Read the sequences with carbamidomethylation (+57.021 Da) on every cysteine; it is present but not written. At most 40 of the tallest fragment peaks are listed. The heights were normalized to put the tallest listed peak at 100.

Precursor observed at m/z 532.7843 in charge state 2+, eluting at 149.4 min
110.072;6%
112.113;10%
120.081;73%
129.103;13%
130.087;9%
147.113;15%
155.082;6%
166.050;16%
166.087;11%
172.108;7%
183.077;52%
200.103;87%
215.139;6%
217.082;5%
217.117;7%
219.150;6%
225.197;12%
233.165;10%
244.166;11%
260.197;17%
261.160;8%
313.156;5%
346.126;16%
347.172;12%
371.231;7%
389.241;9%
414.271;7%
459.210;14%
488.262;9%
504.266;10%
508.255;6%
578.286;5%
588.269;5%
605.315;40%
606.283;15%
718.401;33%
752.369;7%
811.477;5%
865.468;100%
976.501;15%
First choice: AQFLTDEIK - near certain
Error: -0.9 ppm
Cleavages seen: 7 of 8
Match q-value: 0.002
Order not shown by the fragments: A1-Q2
Fragment matches: {"imm. F": 120.08, "y_1-H2O+": 129.10, "y_1-NH3+": 130.09, "y_1+": 147.11, "a_2+": 172.11, "b_2-NH3+": 183.08, "b_2+": 200.10, "LT internal": 215.14, "TD internal": 217.08, "FL-CO internal": 233.17, "y_2+": 260.20, "FL internal": 261.16, "TDE internal": 346.13, "b_3+": 347.17, "y_3-H2O+": 371.23, "y_3+": 389.24, "LTDE internal": 459.21, "y_8-H2O++": 488.26, "y_4+": 504.27, "y_5+": 605.32, "y_6+": 718.40, "y_7+": 865.47, "y_8-NH3+": 976.50}

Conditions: Conditions of this sample: organism: Gallus gallus; fraction: high-pH fraction 7. Digestion enzyme: trypsin. Recorded with HCD fragmentation (instrument: Q Exactive).